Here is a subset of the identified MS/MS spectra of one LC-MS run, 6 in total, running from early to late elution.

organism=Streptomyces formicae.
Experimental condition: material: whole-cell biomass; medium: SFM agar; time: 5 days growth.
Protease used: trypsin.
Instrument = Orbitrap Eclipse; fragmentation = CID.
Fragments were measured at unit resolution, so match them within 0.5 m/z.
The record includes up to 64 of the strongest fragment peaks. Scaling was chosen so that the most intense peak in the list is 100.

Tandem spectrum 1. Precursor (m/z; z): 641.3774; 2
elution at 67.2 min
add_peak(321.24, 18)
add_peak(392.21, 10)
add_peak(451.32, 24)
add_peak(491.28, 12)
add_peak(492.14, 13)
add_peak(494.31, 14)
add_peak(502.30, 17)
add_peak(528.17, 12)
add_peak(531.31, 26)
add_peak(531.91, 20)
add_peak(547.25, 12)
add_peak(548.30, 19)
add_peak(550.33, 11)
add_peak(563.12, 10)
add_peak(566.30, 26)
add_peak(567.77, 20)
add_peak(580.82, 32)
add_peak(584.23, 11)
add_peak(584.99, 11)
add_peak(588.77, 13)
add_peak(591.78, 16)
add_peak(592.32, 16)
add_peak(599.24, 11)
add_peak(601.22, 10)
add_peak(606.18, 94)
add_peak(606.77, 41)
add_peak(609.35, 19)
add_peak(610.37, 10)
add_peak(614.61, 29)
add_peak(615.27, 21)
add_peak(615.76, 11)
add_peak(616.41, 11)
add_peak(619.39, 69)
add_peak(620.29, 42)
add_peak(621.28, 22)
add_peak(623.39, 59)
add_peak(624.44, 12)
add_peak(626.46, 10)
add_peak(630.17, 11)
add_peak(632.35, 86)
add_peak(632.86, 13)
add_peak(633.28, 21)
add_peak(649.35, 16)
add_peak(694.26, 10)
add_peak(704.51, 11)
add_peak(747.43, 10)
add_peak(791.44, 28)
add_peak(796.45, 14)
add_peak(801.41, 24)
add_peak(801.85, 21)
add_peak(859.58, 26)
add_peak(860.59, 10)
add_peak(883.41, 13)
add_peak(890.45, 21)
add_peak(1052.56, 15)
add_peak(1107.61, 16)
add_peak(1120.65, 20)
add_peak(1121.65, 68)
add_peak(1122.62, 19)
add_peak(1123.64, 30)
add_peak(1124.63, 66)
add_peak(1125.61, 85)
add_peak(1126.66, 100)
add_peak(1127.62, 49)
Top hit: [TMTpro]-SVGTPLFTR
Confidence: 90%
PTMs: a TMTpro tag on the N-terminus | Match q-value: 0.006 | Neutral mass: 1280.740 Da | Order not shown by the fragments: P5-L6, F7-T8
Peak assignments: 791.44 y7; 890.45 y8; 392.21 b1; 491.28 b2; 548.30 b3; 649.35 b4; 859.58 b6; 1107.61 b8; 632.35 prec-H2O^2; 860.59 b6 isotope

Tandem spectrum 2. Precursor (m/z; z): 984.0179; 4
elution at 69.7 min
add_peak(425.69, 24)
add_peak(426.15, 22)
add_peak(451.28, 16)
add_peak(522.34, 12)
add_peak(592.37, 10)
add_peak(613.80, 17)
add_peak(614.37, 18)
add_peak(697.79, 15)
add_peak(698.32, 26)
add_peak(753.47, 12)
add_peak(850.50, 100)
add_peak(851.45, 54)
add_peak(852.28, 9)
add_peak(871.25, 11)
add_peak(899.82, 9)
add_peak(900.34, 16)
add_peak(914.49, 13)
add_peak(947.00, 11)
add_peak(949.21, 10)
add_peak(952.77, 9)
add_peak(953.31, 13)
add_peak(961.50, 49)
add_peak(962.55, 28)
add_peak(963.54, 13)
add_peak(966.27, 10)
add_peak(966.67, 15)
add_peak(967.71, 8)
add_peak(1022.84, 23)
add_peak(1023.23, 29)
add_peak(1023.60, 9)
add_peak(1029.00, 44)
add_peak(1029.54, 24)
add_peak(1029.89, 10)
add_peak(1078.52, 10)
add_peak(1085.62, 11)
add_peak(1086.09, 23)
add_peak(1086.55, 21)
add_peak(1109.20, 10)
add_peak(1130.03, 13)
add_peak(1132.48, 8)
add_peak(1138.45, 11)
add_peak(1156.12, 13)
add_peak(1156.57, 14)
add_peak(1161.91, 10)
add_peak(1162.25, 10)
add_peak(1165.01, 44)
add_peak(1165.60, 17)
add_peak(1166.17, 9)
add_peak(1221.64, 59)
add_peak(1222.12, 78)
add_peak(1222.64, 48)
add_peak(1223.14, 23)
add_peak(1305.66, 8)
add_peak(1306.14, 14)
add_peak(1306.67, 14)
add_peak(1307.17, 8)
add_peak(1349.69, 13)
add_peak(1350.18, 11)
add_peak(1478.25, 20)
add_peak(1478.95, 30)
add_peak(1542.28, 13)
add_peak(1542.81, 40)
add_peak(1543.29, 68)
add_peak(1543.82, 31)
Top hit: [TMTpro]-TSVSDK[TMTpro]PAPTDDFSLSANPASGTVEPGSSAK[TMTpro]
Confidence: 98%
PTMs: a TMTpro tag on the N-terminus, a TMTpro tag on K6 and a TMTpro tag on K31 | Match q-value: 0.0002 | Neutral mass: 3932.042 Da | Order not shown by the fragments: T1-V3, S4-K6, P7-S14, L15-A17, N18-S21, G22-T23, G27-S29
Peak assignments: 451.28 y1; 522.34 y2; 753.47 y5; 850.50 y6; 1078.52 y8; 592.37 b3; 613.80 b6^2; 1029.00 b14^2; 1165.01 b17^2; 1349.69 b21^2; 1478.25 b24^2; 1542.28 b25^2; 961.50 y7-H2O; 697.79 y12^2 or b8^2; 1085.62 b15^2 or y27^3; 1221.64 y22^2 or b18^2; 1306.14 y24^2 or b20^2; 1306.67 y11-NH3 or b7-NH3; 851.45 y6 isotope; 962.55 y7-H2O isotope

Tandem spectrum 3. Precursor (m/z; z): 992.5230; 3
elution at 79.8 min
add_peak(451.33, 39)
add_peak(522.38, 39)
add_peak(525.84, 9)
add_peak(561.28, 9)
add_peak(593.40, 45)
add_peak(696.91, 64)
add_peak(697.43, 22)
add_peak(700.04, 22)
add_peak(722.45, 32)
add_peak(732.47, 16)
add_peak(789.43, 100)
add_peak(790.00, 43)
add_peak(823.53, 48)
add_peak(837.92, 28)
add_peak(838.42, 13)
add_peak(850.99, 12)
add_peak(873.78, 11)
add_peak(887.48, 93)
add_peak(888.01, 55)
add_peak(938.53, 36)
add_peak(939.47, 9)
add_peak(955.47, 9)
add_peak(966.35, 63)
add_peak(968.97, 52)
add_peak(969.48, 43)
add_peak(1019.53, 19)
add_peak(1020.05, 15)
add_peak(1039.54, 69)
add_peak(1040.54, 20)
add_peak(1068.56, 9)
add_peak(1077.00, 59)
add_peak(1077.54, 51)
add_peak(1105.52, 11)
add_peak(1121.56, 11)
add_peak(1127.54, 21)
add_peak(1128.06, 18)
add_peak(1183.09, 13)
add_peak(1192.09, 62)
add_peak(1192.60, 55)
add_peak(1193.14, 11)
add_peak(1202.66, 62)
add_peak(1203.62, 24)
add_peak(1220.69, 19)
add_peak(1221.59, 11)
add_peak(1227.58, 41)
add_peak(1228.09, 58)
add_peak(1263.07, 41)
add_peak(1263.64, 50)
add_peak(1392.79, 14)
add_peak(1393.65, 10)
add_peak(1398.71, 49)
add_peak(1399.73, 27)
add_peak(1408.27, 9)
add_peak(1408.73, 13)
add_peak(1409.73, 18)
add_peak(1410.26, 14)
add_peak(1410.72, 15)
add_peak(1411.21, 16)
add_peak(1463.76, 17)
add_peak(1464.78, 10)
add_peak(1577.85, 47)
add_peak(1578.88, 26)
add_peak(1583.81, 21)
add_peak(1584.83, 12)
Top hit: [TMTpro]-IREFAEAVGDANPVYTDTEAAK[TMTpro]
Confidence: 99%
PTMs: a TMTpro tag on the N-terminus and a TMTpro tag on K22 | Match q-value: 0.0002 | Neutral mass: 2974.547 Da | Order not shown by the fragments: I1-E6, G9-D10
Peak assignments: 451.33 y1; 522.38 y2; 593.40 y3; 722.45 y4; 823.53 y5; 938.53 y6; 1039.54 y7; 1202.66 y8; 1398.71 y10; 700.04 y10^2; 1583.81 y12; 525.84 b6^2; 1121.56 b7; 561.28 b7^2; 1220.69 b8; 1392.79 b10; 696.91 b10^2; 1463.76 b11; 732.47 b11^2; 1577.85 b12; 789.43 b12^2; 837.92 b13^2; 887.48 b14^2; 968.97 b15^2; 1077.00 b17^2; 1127.54 b18^2; 1192.09 b19^2; 1228.09 b20^2; 1263.07 b21^2; 1183.09 b19-H2O^2; 939.47 y6 isotope; 1040.54 y7 isotope; 1203.62 y8 isotope; 1221.59 b8 isotope; 1393.65 b10 isotope; 1399.73 y10 isotope; 1464.78 b11 isotope; 1578.88 b12 isotope; 1584.83 y12 isotope

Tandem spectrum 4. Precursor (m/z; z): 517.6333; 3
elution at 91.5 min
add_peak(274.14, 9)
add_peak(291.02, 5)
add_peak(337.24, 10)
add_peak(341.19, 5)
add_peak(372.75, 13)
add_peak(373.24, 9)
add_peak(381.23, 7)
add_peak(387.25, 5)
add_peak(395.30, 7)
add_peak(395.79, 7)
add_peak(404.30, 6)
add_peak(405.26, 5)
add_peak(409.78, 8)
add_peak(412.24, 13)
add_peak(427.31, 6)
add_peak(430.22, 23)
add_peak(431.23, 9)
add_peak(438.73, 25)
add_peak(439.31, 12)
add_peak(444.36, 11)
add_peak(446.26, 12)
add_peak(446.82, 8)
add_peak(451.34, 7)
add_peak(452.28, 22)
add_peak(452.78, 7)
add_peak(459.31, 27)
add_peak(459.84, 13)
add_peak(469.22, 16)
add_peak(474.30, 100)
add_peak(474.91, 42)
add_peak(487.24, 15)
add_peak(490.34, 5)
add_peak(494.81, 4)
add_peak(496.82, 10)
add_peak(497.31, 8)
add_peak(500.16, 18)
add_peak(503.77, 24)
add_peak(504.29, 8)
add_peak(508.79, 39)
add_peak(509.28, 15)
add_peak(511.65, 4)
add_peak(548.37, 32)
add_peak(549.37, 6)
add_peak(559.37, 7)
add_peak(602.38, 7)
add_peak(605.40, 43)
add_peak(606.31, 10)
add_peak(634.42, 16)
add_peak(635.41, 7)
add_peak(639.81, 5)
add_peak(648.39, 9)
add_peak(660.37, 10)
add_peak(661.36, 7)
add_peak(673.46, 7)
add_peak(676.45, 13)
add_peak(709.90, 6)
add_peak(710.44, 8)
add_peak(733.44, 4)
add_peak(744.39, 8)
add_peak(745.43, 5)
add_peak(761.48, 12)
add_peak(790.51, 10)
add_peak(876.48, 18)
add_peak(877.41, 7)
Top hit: [TMTpro]-SPLAAFTDAVVR
Confidence: 99%
PTMs: a TMTpro tag on the N-terminus | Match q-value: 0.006 | Neutral mass: 1549.878 Da | Order not shown by the fragments: S1-L3, V11-R12
Peak assignments: 274.14 y2; 373.24 y3; 444.36 y4; 559.37 y5; 660.37 y6; 404.30 y7^2; 474.91 y9^2; 602.38 b3; 673.46 b4; 744.39 b5; 446.26 b6^2; 496.82 b7^2; 427.31 y4-NH3

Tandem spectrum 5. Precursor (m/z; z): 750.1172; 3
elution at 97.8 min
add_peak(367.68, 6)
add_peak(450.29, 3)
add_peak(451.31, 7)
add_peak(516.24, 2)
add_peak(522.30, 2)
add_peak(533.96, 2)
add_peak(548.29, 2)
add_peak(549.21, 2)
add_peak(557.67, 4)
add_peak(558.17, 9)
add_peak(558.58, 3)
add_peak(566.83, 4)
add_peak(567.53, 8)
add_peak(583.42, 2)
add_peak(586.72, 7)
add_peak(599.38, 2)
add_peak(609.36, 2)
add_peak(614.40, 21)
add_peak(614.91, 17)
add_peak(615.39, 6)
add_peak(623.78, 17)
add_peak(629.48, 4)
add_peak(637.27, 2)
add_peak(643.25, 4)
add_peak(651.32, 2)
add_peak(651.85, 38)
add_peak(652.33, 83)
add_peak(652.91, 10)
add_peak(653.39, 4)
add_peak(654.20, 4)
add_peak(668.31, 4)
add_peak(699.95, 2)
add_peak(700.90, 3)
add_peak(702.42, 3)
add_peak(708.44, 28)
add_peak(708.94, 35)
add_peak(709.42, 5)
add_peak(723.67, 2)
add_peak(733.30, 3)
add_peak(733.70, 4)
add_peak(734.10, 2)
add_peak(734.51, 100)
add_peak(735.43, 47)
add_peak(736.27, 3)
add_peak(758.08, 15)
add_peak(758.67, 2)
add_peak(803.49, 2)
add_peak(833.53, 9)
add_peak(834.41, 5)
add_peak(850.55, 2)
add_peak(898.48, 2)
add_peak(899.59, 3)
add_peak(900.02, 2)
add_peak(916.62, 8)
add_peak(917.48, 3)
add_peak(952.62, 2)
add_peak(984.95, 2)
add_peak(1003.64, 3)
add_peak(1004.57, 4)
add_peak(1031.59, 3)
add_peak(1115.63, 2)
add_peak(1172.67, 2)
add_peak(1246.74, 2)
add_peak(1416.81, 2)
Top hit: [TMTpro]-GINLTIDTLGLVPDAK[TMTpro]
Confidence: 99%
PTMs: a TMTpro tag on the N-terminus and a TMTpro tag on K16 | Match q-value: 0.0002 | Neutral mass: 2247.330 Da | Order not shown by the fragments: G1-L4, P13-A15
Peak assignments: 451.31 y1; 734.51 y4; 833.53 y5; 1003.64 y7; 609.36 y9^2; 723.67 y11^2; 702.42 b4; 916.62 b6; 1031.59 b7; 566.83 b8^2; 623.78 b9^2; 652.33 b10^2; 708.44 b11^2; 758.08 b12^2; 614.40 b9-H2O^2; 735.43 y4 isotope; 834.41 y5 isotope; 917.48 b6 isotope

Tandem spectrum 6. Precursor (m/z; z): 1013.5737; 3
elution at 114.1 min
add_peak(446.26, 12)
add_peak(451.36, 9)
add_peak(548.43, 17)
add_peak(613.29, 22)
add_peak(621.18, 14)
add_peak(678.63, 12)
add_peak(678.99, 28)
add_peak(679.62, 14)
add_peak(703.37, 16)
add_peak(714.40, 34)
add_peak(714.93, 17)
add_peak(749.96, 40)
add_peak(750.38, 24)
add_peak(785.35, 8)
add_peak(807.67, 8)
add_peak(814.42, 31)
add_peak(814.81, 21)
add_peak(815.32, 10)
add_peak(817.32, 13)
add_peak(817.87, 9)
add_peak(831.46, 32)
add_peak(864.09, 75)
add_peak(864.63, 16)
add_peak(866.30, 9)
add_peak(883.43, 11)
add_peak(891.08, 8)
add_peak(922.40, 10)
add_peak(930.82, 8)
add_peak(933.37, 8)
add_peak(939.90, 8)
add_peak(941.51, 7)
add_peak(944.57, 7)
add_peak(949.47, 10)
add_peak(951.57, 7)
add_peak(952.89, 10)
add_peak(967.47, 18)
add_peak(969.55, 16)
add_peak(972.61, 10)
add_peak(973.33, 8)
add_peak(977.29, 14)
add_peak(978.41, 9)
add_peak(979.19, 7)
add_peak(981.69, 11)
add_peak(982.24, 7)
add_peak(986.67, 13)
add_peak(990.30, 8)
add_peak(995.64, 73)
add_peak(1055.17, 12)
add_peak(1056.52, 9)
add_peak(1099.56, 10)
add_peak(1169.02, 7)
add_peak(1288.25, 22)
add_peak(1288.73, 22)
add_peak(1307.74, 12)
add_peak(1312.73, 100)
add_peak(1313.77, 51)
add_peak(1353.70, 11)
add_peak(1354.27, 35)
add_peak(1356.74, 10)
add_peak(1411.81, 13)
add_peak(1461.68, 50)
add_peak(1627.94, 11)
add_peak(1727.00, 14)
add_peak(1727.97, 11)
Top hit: [TMTpro]-TPVALDAISAIAAEVPDAVVGAGTVISAR
Confidence: 90%
PTMs: a TMTpro tag on the N-terminus | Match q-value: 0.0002 | Neutral mass: 3037.699 Da | Order not shown by the fragments: T1-A7, I8-I11, P16-V19, G21-A22, G23-V25, S27-R29
Peak assignments: 446.26 y4; 703.37 y7; 831.46 y9; 1312.73 y14; 1411.81 y15; 972.61 b7; 1356.74 b11; 714.40 b12^2; 749.96 b13^2; 1627.94 b14; 814.42 b14^2; 1727.00 b15; 864.09 b15^2; 1055.17 b19^2; 1169.02 b22^2; 1353.70 b26^2; 883.43 b6-H2O; 1288.25 b25-H2O^2; 944.57 a7; 1313.77 y14 isotope; 1727.97 b15 isotope